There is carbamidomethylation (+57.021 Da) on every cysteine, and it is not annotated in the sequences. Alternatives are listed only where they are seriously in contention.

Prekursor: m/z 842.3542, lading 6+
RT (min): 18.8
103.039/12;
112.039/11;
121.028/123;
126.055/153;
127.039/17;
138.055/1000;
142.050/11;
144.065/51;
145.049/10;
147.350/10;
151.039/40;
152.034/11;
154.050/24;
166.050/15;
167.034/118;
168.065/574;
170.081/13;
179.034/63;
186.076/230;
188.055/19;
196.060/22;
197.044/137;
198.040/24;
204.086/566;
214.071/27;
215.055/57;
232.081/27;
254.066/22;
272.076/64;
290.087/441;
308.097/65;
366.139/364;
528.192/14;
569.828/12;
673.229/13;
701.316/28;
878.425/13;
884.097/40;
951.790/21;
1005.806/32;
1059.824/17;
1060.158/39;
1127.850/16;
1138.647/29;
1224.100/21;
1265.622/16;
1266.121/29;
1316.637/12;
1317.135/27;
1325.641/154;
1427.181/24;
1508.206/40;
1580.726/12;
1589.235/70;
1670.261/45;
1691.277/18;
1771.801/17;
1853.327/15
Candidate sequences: unassigned

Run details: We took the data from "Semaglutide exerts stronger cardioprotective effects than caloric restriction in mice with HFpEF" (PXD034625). Taxonomy: Mus musculus. The sample: material: blood plasma. Cleavage enzyme: trypsin. For these spectra the fragmentation method was HCD.